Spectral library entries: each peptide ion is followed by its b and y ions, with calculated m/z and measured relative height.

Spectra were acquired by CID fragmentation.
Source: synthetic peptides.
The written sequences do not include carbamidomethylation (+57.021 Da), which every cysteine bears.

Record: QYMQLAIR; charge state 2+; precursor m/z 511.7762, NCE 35
{175.119, 35} "y1+"
{288.203, 57} "y2+"
{292.129, 15} "b2+"
{300.695, 5} "y5++"
{359.240, 100} "y3+"
{366.215, 17} "y6++"
{423.170, 13} "b3+"
{472.324, 75} "y4+"
{551.228, 3} "b4+"
{600.383, 37} "y5+"
{664.312, 3} "b5+"
{731.423, 35} "y6+"
{735.349, 3} "b6+"
{848.433, 5} "b7+"
{894.487, 2} "y7+"

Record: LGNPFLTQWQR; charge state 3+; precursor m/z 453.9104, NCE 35
{152.092, 1} "y2++"
{171.113, 18} "b2+"
{175.119, 2} "y1+"
{245.132, 1} "y3++"
{285.156, 16} "b3+"
{303.178, 2} "y2+"
{309.161, 1} "y4++"
{359.685, 1} "y5++"
{382.208, 1} "b4+"
{416.227, 2} "y6++"
{489.257, 6} "y3+"
{529.277, 100} "b5+"
{538.288, 3} "y8++"
{595.309, 6} "y9++"
{617.315, 1} "y4+"
{623.820, 3} "y10++"
{642.361, 1} "b6+"
{718.363, 1} "y5+"
{743.409, 1} "b7+"
{831.447, 1} "y6+"
{871.467, 1} "b8+"
{1057.547, 1} "b9+"
{1075.568, 1} "y8+"

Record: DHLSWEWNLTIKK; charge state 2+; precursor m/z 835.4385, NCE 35
{253.093, 17} "b2+"
{275.208, 5} "y2+"
{366.177, 31} "b3+"
{388.292, 3} "y3+"
{453.209, 10} "b4+"
{489.340, 12} "y4+"
{516.298, 1} "y8++"
{591.272, 3} "b9++"
{602.424, 6} "y5+"
{609.338, 2} "y9++"
{639.289, 8} "b5+"
{652.854, 3} "y10++"
{698.338, 5} "b11++"
{709.396, 16} "y11++"
{716.466, 13} "y6+"
{762.386, 12} "b12++"
{768.331, 36} "b6+"
{777.925, 100} "y12++"
{902.546, 34} "y7+"
{954.410, 11} "b7+"
{1031.588, 30} "y8+"
{1068.453, 10} "b8+"
{1181.537, 18} "b9+"
{1217.668, 30} "y9+"
{1282.585, 7} "b10+"
{1304.700, 72} "y10+"
{1395.669, 11} "b11+"
{1417.784, 27} "y11+"
{1523.764, 6} "b12+"
{1554.843, 1} "y12+"

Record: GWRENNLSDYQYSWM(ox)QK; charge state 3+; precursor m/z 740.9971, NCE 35
{244.108, 1} "b2+"
{265.130, 1} "b4++"
{275.171, 4} "y2+"
{304.647, 1} "y4++"
{322.151, 1} "b5++"
{348.163, 2} "y5++"
{379.172, 1} "b6++"
{400.209, 4} "b3+"
{422.207, 27} "y3+"
{429.694, 9} "y6++"
{435.714, 7} "b7++"
{479.230, 5} "b8++"
{493.724, 3} "y7++"
{529.252, 1} "b4+"
{536.744, 8} "b9++"
{575.255, 18} "y8++"
{608.286, 38} "y4+"
{618.276, 21} "b10++"
{632.769, 5} "y9++"
{643.295, 5} "b5+"
{676.285, 10} "y10++"
{682.305, 93} "b11++"
{695.318, 88} "y5+"
{732.827, 12} "y11++"
{757.338, 6} "b6+"
{763.837, 66} "b12++"
{789.848, 5} "y12++"
{807.353, 37} "b13++"
{846.870, 1} "y13++"
{858.381, 100} "y6+"
{870.422, 16} "b7+"
{900.392, 27} "b14++"
{911.391, 2} "y14++"
{957.454, 13} "b8+"
{973.910, 9} "b15++"
{986.440, 28} "y7+"
{989.442, 2} "y15++"
{1037.939, 30} "b16++"
{1072.481, 16} "b9+"
{1082.481, 1} "y16++"
{1149.503, 6} "y8+"
{1235.544, 10} "b10+"
{1264.530, 6} "y9+"
{1351.562, 7} "y10+"
{1363.603, 6} "b11+"
{1464.646, 1} "y11+"
{1526.666, 1} "b12+"
{1613.698, 1} "b13+"

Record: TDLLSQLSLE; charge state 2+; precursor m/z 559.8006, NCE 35
{217.082, 1} "b2+"
{261.145, 23} "y2+"
{330.166, 25} "b3+"
{348.177, 39} "y3+"
{443.250, 68} "b4+"
{461.261, 100} "y4+"
{530.282, 27} "b5+"
{589.319, 30} "y5+"
{658.341, 71} "b6+"
{676.351, 82} "y6+"
{771.425, 74} "b7+"
{789.435, 12} "y7+"
{858.457, 29} "b8+"
{902.519, 1} "y8+"
{971.541, 32} "b9+"

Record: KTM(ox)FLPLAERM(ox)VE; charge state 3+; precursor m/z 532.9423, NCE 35
{189.096, 1} "b3++"
{230.150, 1} "b2+"
{247.129, 2} "y2+"
{262.630, 1} "b4++"
{275.636, 1} "y4++"
{319.173, 3} "b5++"
{340.158, 1} "y5++"
{367.699, 14} "b6++"
{375.676, 7} "y6++"
{377.185, 1} "b3+"
{394.164, 1} "y3+"
{424.241, 5} "b7++"
{432.218, 1} "y7++"
{459.760, 9} "b8++"
{480.745, 8} "y8++"
{524.254, 7} "b4+"
{524.281, 7} "b9++"
{537.287, 1} "y9++"
{550.265, 4} "y4+"
{602.331, 4} "b10++"
{637.338, 12} "b5+"
{675.849, 19} "b11++"
{679.308, 10} "y5+"
{684.339, 1} "y11++"
{725.383, 100} "b12++"
{734.391, 1} "b6+"
{734.862, 1} "y12++"
{750.345, 12} "y6+"
{847.475, 6} "b7+"
{863.429, 1} "y7+"
{918.512, 2} "b8+"
{960.482, 2} "y8+"
{1047.554, 1} "b9+"
{1073.566, 1} "y9+"

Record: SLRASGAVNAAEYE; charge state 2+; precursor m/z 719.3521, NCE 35
{201.123, 1} "b2+"
{311.124, 46} "y2+"
{322.180, 1} "b7++"
{357.224, 6} "b3+"
{428.262, 3} "b4+"
{440.166, 7} "y3+"
{464.254, 5} "b10++"
{499.773, 9} "b11++"
{511.203, 10} "y4+"
{515.294, 7} "b5+"
{564.294, 37} "b12++"
{572.315, 6} "b6+"
{582.241, 9} "y5+"
{619.294, 4} "y12++"
{643.352, 13} "b7+"
{645.826, 50} "b13++"
{675.836, 1} "y13++"
{696.284, 24} "y6+"
{742.421, 44} "b8+"
{795.352, 8} "y7+"
{856.464, 18} "b9+"
{866.389, 2} "y8+"
{923.411, 3} "y9+"
{927.501, 38} "b10+"
{998.538, 48} "b11+"
{1010.443, 3} "y10+"
{1081.480, 5} "y11+"
{1127.580, 100} "b12+"
{1237.581, 2} "y12+"
{1290.644, 3} "b13+"

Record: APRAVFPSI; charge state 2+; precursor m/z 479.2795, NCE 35
{169.097, 1} "b2+"
{198.621, 1} "b4++"
{219.134, 3} "y2+"
{248.156, 1} "b5++"
{316.187, 65} "y3+"
{321.690, 1} "b6++"
{325.198, 1} "b3+"
{370.216, 28} "b7++"
{395.235, 1} "y7++"
{396.235, 1} "b4+"
{413.732, 43} "b8++"
{443.761, 1} "y8++"
{463.255, 15} "y4+"
{495.304, 21} "b5+"
{562.324, 1} "y5+"
{633.361, 1} "y6+"
{642.372, 100} "b6+"
{739.425, 1} "b7+"
{789.462, 1} "y7+"
{826.457, 10} "b8+"
{886.515, 1} "y8+"

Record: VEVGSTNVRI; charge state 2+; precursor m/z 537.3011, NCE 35
{229.118, 72} "b2+"
{288.203, 15} "y2+"
{301.685, 1} "y5++"
{328.187, 18} "b3+"
{345.201, 1} "y6++"
{385.208, 8} "b4+"
{387.271, 7} "y3+"
{423.246, 84} "y8++"
{471.754, 37} "b9++"
{472.240, 37} "b5+"
{487.767, 6} "y9++"
{501.314, 12} "y4+"
{573.288, 2} "b6+"
{602.362, 17} "y5+"
{687.331, 3} "b7+"
{689.394, 20} "y6+"
{746.416, 79} "y7+"
{786.399, 7} "b8+"
{845.484, 100} "y8+"
{942.500, 1} "b9+"
{974.527, 2} "y9+"

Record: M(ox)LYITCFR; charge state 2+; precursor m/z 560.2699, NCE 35
{175.119, 2} "y1+"
{261.127, 35} "b2+"
{292.136, 1} "y4++"
{322.187, 5} "y2+"
{348.679, 1} "y5++"
{424.190, 63} "b3+"
{430.210, 3} "y6++"
{482.218, 17} "y3+"
{486.752, 1} "y7++"
{537.274, 25} "b4+"
{583.266, 68} "y4+"
{638.322, 5} "b5+"
{696.350, 85} "y5+"
{798.352, 2} "b6+"
{859.413, 100} "y6+"
{945.421, 3} "b7+"
{972.497, 3} "y7+"